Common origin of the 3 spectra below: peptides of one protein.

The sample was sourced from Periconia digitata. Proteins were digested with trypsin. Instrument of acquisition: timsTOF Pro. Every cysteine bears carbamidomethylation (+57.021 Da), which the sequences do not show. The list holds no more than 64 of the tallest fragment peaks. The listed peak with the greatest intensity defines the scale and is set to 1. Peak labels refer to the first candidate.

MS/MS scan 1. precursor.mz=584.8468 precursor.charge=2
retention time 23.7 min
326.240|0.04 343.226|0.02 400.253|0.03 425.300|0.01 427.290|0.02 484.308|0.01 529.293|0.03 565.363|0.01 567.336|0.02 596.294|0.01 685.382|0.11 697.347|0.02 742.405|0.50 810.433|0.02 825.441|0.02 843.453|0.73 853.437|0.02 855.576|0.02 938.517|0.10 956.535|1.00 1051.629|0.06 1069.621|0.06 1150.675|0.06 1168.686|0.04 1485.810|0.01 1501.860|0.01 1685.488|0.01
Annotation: 343.226 y3, 400.253 y4, 529.293 y5, 685.382 y7, 742.405 y8, 843.453 y9, 956.535 y10, 1069.621 y11, 326.240 b3, 427.290 b4, 484.308 b5, 825.441 y9-H2O, 938.517 y10-H2O, 565.363 b6-H2O, 1168.686 precursor
Interpretation: VILTGVGEGPVK, probability 0.99

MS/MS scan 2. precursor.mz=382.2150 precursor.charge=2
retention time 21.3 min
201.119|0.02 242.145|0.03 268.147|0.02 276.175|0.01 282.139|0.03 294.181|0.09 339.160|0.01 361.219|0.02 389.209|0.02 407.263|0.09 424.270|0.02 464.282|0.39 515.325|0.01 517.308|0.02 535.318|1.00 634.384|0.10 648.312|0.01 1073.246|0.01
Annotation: 294.181 y2, 407.263 y3, 464.282 y4, 535.318 y5, 634.384 y6, 282.139 b3-H2O, 339.160 b4-H2O, 201.119 a2, 242.145 internal AGL
Interpretation: EVAGLFK, probability 0.99

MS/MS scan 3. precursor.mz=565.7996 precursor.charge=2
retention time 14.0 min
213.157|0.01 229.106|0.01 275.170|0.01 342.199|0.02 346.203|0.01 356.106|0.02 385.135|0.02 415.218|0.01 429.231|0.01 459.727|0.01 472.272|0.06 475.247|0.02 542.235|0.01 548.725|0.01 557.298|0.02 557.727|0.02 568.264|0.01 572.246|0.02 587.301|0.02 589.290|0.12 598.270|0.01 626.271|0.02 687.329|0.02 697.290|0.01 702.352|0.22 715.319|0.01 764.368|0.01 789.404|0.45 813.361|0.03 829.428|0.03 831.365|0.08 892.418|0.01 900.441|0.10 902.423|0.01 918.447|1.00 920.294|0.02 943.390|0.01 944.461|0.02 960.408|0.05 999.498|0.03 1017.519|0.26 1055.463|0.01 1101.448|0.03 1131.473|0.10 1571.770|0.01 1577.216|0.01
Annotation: 275.170 y3, 346.203 y4, 475.247 y5, 589.290 y6, 789.404 y8, 918.447 y9, 459.727 y9^2, 1017.519 y10, 213.157 b2, 342.199 b3, 429.231 b4, 900.441 y9-H2O, 999.498 y10-H2O
Interpretation: IVESINEAAGK, probability 0.99

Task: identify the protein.
Diphosphomevalonate decarboxylase (PDIGIT_LOCUS11782, A0A9W4UPK1).

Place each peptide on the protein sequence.
IVESINEAAGK (286-296), EVAGLFK (320-326), VILTGVGEGPVK (371-382).

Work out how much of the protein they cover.
Covered residues: 30/399 (8%).